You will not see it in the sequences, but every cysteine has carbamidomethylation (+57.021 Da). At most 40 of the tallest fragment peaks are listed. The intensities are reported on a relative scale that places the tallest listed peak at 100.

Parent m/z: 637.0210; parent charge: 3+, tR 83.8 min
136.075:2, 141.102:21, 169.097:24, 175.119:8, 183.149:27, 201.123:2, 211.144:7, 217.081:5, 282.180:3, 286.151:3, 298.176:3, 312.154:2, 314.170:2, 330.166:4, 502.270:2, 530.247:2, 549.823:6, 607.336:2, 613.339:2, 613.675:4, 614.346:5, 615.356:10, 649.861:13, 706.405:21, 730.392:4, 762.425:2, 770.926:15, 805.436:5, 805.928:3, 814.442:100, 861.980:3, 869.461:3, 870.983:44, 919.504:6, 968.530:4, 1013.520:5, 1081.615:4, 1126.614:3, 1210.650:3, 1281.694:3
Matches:
- APISELAEIVRDLAQQR, confident
Elemental formula: C82H141N25O27
Calculated mass: 1908.0429 Da
Error: -0.9 ppm
Explained intensity: 95%
Cleavages seen: 11 of 16
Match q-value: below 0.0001
Matched peaks: 175.119 y1, 502.270 y4, 615.356 y5, 549.823 y9²⁺, 614.346 y10²⁺, 649.861 y11²⁺, 706.405 y12²⁺, 770.926 y13²⁺, 814.442 y14²⁺, 870.983 y15²⁺, 919.504 y16²⁺, 613.339 y16³⁺, 169.097 b2, 282.180 b3, 286.151 y2-NH3, 869.461 y7-NH3, 968.530 y8-NH3, 1081.615 y9-NH3, 1210.650 y10-NH3, 1281.694 y11-NH3, 805.436 y14-H2O²⁺, 805.928 y14-NH3²⁺, 861.980 y15-H2O²⁺, 141.102 a2, 183.149 int PI-CO, 201.123 int IS, 211.144 int PI, 217.081 int SE, 298.176 int PIS, 312.154 int ISE-H2O, 314.170 int ELA, 330.166 int ISE, 613.675 y16³⁺+i

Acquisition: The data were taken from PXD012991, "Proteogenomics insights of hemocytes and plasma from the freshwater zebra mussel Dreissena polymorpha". The origin of the sample is Dreissena polymorpha. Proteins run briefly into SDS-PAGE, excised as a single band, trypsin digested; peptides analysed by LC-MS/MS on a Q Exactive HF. The proteins were cleaved with trypsin.